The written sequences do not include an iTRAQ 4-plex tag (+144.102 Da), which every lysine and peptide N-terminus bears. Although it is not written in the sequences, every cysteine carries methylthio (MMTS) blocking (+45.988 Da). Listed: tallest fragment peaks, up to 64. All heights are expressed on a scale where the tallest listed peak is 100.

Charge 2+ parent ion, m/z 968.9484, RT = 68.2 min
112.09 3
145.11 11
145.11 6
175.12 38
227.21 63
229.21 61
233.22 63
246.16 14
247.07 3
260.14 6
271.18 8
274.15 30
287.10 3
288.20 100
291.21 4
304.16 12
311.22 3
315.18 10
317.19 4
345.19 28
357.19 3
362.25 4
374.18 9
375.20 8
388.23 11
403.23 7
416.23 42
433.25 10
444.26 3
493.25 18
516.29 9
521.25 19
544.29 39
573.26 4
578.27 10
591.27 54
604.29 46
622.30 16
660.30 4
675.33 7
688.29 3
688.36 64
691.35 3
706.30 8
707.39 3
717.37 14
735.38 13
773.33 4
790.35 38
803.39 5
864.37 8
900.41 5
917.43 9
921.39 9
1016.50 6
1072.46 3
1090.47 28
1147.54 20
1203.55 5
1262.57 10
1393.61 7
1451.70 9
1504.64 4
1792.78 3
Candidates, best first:
1. EAAQMDMVNDGVEDLR | confident
Elemental formula: C75[13C]3H129N22[15N]O30S2
Backbone bonds with an ion: 13 of 15
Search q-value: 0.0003
Protein's organism: Mus musculus
Residues whose order the peaks leave open: G11-E13
Fragment matches: 175.12 [y1]; 288.20 [y2]; 403.23 [y3]; 688.36 [y6]; 803.39 [y7]; 917.43 [y8]; 1016.50 [y9]; 1147.54 [y10]; 1262.57 [y11]; 1393.61 [y12]; 274.15 [b1]; 345.19 [b2]; 416.23 [b3]; 544.29 [b4]; 675.33 [b5]; 790.35 [b6]; 921.39 [b7]; 271.18 [y2-NH3]; 900.41 [y8-NH3]; 1504.64 [y13-NH3]; 773.33 [b6-NH3]; 246.16 [a1]; 317.19 [a2]; 388.23 [a3]; 516.29 [a4]; 247.07 [internal-MD]; 287.10 [internal-NDG]; 112.09 [immonium R-NH3]; 145.11 [intact tag]

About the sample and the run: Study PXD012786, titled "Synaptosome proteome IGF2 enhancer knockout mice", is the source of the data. Species of origin: Mus musculus. Conditions of this sample: strain: 129S1 background; material: striatal synaptosomes; itraq channels: wild type and Igf2 enhancer knockout striatum pools. The enzyme used for digestion was trypsin. Spectra from Q Exactive.